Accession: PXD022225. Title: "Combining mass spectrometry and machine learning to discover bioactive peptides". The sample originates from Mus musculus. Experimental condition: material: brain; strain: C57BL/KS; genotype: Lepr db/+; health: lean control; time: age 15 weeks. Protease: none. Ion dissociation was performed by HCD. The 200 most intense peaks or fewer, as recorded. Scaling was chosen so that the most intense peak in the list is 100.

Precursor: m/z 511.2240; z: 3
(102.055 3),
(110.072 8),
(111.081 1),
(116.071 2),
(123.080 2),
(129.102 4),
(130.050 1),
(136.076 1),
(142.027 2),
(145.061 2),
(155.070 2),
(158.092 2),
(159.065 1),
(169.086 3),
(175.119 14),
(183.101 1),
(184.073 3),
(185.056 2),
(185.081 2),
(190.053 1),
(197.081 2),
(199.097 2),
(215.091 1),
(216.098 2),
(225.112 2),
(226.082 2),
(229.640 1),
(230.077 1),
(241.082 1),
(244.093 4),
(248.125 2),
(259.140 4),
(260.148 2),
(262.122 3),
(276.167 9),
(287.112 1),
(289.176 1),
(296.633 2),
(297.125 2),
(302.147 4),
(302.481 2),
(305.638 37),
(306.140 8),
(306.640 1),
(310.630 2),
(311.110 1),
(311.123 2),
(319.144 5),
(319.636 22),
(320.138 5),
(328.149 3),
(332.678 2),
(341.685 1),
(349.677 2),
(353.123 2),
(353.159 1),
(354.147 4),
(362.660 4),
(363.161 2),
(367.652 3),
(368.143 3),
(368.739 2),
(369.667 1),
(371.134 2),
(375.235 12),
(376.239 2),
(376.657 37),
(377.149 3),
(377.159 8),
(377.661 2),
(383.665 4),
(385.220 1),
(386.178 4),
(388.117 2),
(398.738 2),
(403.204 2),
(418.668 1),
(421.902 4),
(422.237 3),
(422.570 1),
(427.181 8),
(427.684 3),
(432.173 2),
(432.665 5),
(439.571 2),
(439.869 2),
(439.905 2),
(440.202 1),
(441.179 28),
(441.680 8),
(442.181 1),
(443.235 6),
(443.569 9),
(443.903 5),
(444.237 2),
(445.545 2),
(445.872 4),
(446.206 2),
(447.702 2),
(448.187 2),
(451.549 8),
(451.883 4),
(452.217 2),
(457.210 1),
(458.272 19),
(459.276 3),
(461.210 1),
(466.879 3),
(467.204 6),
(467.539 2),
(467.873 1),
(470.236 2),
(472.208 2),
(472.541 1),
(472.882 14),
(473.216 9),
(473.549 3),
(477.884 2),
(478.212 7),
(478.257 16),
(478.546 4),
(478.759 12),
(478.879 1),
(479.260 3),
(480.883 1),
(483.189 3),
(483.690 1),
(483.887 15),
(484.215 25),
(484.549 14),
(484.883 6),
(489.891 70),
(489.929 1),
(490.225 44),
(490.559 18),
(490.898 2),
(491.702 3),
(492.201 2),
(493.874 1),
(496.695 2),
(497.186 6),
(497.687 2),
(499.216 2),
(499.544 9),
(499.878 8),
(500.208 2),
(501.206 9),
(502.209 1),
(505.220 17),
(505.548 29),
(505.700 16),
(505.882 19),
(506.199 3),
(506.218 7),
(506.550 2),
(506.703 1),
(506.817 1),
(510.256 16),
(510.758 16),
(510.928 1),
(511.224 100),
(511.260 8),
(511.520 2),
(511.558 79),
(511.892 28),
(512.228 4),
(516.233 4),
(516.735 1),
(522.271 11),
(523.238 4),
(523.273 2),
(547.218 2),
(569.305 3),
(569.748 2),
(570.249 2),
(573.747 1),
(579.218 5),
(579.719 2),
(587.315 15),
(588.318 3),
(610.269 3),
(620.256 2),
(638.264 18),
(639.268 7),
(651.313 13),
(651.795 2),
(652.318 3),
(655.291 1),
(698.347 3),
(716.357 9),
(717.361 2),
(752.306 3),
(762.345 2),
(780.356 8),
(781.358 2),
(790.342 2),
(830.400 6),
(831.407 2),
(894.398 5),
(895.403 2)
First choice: DNRDHNEEM[+15.9949]VTR
Assignment confidence: almost certain
Calculated monoisotopic mass: 1530.6481 Da | Precursor mass error: +1.3 ppm | Cleavages seen: 11 of 11 | Protein match: Secretogranin-1 (Chgb, P16014) | Protein positions: 24-35 | Species: Mus musculus | Neutral mass: 1530.650 Da
Ion assignments: 102.055 Imm-E, 110.072 Imm-H, 158.092 y1-NH3, 175.119 y1, 185.081 b3-NH3++, 216.098 int. NE-CO, 226.082 int. NE-H2O, 230.077 b2, 244.093 int. NE, 259.140 y2-NH3, 276.167 y2, 310.630 b5-H2O++, 311.123 b5-NH3++, 319.636 b5++, 320.138 b5++ isotope, 367.652 b6-H2O++, 368.143 b6-NH3++, 375.235 y3, 376.239 y3 isotope, 376.657 b6++, 377.159 b6++ isotope, 377.661 b6++ 2nd isotope, 386.178 b3, 432.173 b7-H2O++, 432.665 b7-NH3++, 441.179 b7++, 441.680 b7++ isotope, 442.181 b7++ 2nd isotope, 447.702 y7++, 458.272 y4-CH4SO, 459.276 y4-CH4SO isotope, 472.882 y11+++, 473.216 y11+++ isotope, 473.549 y11+++ 2nd isotope, 489.891 precursor-CH4SO+++, 490.225 precursor-CH4SO+++ isotope, 490.559 precursor-CH4SO+++ 2nd isotope, 496.695 b8-H2O++, 497.186 b8-NH3++, 497.687 b8-NH3++ isotope, 501.206 b4, 502.209 b4 isotope, 505.220 precursor-H2O+++, 505.548 precursor-NH3+++, 505.700 b8++, 505.882 precursor-NH3+++ isotope, 506.199 b8++ isotope, 506.218 precursor-NH3+++ 2nd isotope, 506.550 precursor-NH3+++ 3rd isotope, 506.703 b8++ 2nd isotope, 511.224 precursor+++, 511.558 precursor+++ isotope, 511.892 precursor+++ 2nd isotope, 512.228 precursor+++ 3rd isotope, 516.233 y8++, 516.735 y8++ isotope, 522.271 y4, 523.238 int. NRDH, 523.273 y4 isotope, 573.747 y9++, 579.218 b9++, 579.719 b9++ isotope, 587.315 y5-CH4SO, 588.318 y5-CH4SO isotope, 610.269 a5, 620.256 b5-H2O, 638.264 b5, 639.268 b5 isotope, 651.313 y5, 651.795 y10++, 652.318 y5 isotope, 716.357 y6-CH4SO, 717.361 y6-CH4SO isotope, 752.306 b6, 762.345 y6-H2O, 780.356 y6, 781.358 y6 isotope, 830.400 y7-CH4SO, 831.407 y7-CH4SO isotope, 894.398 y7, 895.403 y7 isotope